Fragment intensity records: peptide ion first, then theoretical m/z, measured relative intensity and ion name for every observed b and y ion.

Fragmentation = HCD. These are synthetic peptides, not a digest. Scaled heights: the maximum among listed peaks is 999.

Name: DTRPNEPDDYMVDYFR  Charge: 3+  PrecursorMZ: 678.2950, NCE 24
```
- 175.119 | 59 "y1"
- 217.082 | 19 "b2"
- 322.187 | 59 "y2"
- 350.177 | 57 "y5^2"
- 357.164 | 23 "b6^2"
- 373.183 | 86 "b3"
- 415.697 | 57 "y6^2"
- 463.204 | 19 "b8^2"
- 485.251 | 186 "y3"
- 497.229 | 28 "y7^2"
- 520.718 | 143 "b9^2"
- 584.279 | 47 "b5"
- 600.278 | 666 "y4"
- 602.249 | 429 "b10^2"
- 660.782 | 218 "y10^2"
- 667.770 | 201 "b11^2"
- 699.346 | 999 "y5"
- 713.321 | 411 "b6"
- 717.304 | 52 "b12^2"
- 830.387 | 475 "y6"
- 830.851 | 19 "y13^2"
- 908.902 | 20 "y14^2"
- 925.401 | 81 "b8"
- 993.450 | 98 "y7"
- 1040.428 | 310 "b9"
- 1108.477 | 54 "y8"
- 1203.491 | 335 "b10"
- 1223.504 | 32 "y9"
- 1320.557 | 26 "y10"
- 1334.532 | 90 "b11"
```

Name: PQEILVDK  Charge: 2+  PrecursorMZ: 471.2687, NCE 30
```
- 147.113 | 698 "y1"
- 226.119 | 999 "b2"
- 262.140 | 639 "y2"
- 355.161 | 464 "b3"
- 361.208 | 264 "y3"
- 422.742 | 90 "y7^2"
- 468.245 | 422 "b4"
- 474.292 | 253 "y4"
- 581.329 | 306 "b5"
- 587.376 | 274 "y5"
- 680.398 | 85 "b6"
- 716.419 | 855 "y6"
- 795.425 | 102 "b7"
- 844.477 | 592 "y7"
```

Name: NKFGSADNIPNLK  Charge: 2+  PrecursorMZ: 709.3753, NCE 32
```
- 147.113 | 62 "y1"
- 243.145 | 281 "b2"
- 260.197 | 66 "y2"
- 374.240 | 44 "y3"
- 390.214 | 257 "b3"
- 417.691 | 2 "b8^2"
- 447.235 | 32 "b4"
- 471.293 | 999 "y4"
- 474.233 | 5 "b9^2"
- 522.759 | 2 "b10^2"
- 534.267 | 17 "b5"
- 579.781 | 8 "b11^2"
- 584.377 | 48 "y5"
- 588.306 | 11 "y11^2"
- 605.304 | 14 "b6"
- 636.323 | 5 "b12^2"
- 652.354 | 83 "y12^2"
- 698.420 | 84 "y6"
- 720.331 | 27 "b7"
- 813.446 | 48 "y7"
- 834.374 | 35 "b8"
- 884.484 | 63 "y8"
- 947.458 | 96 "b9"
- 971.516 | 67 "y9"
- 1028.537 | 343 "y10"
- 1044.511 | 7 "b10"
- 1158.554 | 41 "b11"
- 1175.605 | 358 "y11"
- 1271.638 | 9 "b12"
```

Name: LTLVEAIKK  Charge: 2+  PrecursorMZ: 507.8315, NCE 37
```
- 147.113 | 838 "y1"
- 215.139 | 870 "b2"
- 275.208 | 843 "y2"
- 344.224 | 94 "y6^2"
- 388.292 | 297 "y3"
- 400.766 | 134 "y7^2"
- 459.329 | 351 "y4"
- 588.372 | 651 "y5"
- 687.440 | 919 "y6"
- 800.524 | 999 "y7"
- 901.572 | 526 "y8"
```